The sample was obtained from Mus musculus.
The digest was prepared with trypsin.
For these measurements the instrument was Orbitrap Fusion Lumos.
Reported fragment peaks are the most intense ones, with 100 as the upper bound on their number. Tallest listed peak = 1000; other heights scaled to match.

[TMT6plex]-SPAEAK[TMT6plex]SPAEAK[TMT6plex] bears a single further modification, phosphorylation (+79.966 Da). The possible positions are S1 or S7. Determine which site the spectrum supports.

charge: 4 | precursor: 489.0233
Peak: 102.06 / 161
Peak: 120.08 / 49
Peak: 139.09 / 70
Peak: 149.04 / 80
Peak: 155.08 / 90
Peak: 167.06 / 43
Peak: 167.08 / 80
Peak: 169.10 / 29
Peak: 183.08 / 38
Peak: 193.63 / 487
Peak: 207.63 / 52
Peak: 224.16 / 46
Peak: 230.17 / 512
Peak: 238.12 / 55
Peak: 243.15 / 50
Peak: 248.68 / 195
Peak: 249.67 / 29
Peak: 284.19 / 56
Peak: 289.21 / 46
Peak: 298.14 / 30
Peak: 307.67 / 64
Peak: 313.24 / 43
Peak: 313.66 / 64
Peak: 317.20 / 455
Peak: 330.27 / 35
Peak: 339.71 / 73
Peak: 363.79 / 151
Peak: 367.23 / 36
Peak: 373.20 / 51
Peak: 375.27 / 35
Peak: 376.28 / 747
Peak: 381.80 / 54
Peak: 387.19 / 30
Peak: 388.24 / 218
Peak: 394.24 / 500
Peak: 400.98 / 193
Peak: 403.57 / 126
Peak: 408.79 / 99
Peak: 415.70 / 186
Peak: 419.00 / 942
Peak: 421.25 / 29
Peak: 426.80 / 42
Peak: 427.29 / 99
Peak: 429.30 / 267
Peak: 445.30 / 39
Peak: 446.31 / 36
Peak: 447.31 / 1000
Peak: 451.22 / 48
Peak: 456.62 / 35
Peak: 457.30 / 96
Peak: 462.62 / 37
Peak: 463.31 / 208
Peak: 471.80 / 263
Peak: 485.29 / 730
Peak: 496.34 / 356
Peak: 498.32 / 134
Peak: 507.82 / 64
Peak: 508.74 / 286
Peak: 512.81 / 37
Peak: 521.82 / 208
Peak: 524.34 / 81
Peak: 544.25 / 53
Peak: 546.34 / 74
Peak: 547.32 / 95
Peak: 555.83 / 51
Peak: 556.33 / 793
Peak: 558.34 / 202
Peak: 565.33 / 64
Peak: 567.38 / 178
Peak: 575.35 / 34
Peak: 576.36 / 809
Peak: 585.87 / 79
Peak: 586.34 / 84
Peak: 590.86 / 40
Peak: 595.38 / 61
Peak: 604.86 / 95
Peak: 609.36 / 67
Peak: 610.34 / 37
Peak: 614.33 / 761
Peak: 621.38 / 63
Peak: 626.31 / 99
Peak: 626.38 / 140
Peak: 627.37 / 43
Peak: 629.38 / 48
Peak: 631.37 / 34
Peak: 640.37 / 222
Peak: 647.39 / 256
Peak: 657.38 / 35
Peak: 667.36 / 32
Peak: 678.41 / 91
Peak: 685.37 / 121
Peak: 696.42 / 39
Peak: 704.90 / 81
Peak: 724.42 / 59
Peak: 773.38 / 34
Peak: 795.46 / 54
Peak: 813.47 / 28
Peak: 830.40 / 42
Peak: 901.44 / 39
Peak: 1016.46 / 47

The peptide is [TMT6plex]-SPAEAK[TMT6plex]S[Phospho]PAEAK[TMT6plex]; the site is S7. Evidence: b1 at 317.20, b3 at 485.29 and b4 at 614.33. Fits S7. Does not fit S1.

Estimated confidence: 0.99
Peak labels:
* 102.06 = imm E
* 169.10 = internal PA
* 224.16 = y2++
* 230.17 = whole tag
* 289.21 = a1
* 298.14 = internal PAE
* 317.20 = b1
* 376.28 = y1
* 429.30 = y2-H2O
* 447.31 = y2
* 457.30 = a3
* 485.29 = b3
* 512.81 = b6-H2O++
* 521.82 = b6++
* 556.33 = b7-H3PO4++
* 558.34 = y3-H2O
* 576.36 = y3
* 585.87 = y7-H3PO4++
* 586.34 = a4
* 604.86 = b8-H3PO4++
* 614.33 = b4
* 621.38 = y8-H3PO4++
* 629.38 = y4-H2O
* 640.37 = b9-H3PO4++
* 647.39 = y4
* 657.38 = a5
* 667.36 = b5-H2O
* 685.37 = b5
* 704.90 = b10-H3PO4++
* 813.47 = y6-H3PO4